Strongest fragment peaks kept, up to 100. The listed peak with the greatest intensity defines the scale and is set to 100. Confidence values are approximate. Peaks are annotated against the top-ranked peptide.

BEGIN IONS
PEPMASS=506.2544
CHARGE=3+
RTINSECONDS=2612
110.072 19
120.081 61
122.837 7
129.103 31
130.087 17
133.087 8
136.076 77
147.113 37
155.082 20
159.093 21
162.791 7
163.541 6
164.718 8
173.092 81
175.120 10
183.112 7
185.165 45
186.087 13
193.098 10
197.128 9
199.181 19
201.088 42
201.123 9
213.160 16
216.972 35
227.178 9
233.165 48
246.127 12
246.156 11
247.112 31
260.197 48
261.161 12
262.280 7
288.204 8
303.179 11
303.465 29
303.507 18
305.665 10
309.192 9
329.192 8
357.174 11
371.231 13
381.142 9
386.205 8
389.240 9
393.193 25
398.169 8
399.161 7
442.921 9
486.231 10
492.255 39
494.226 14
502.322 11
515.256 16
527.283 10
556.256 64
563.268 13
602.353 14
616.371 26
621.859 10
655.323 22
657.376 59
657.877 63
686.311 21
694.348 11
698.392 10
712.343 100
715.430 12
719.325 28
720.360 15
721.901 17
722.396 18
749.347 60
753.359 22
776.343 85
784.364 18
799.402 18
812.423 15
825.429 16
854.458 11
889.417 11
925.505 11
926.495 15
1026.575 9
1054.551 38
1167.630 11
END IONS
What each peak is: 175.120 [y1]; 246.156 [y2]; 393.193 [y3]; 556.256 [y4]; 719.325 [y5]; 776.343 [y6]; 889.417 [y7]; 213.160 [b2]; 527.283 [b5]; 329.192 [y3-CH4SO]; 492.255 [y4-CH4SO]; 655.323 [y5-CH4SO]; 712.343 [y6-CH4SO]; 825.429 [y7-CH4SO]; 185.165 [a2]; 136.076 [imm(Y)]
Best candidate: LVANETLGYYM(ox)AR
Reliability: 99%
PTMs: oxidation on M11; Precursor error: +1.5 ppm; Cleavages seen: 9 of 12; Species: Drosophila melanogaster; Measured neutral mass: 1515.741 Da
Further peaks fit a co-eluting peptide: AEAEREIVNLELK (3+), giving 147.113 [y1]; 201.088 [b2]; 260.197 [y2]; 389.240 [y3]; 502.322 [y4]; 616.371 [y5]; 686.311 [b6]

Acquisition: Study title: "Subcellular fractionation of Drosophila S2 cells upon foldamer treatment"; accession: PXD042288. The material is from Drosophila melanogaster. The sample: material: cultured cells; medium: Schneider's Drosophila medium; time: 48 h. Digestion of the proteins employed trypsin. Precursors were fragmented using HCD; instrument: Q Exactive HF.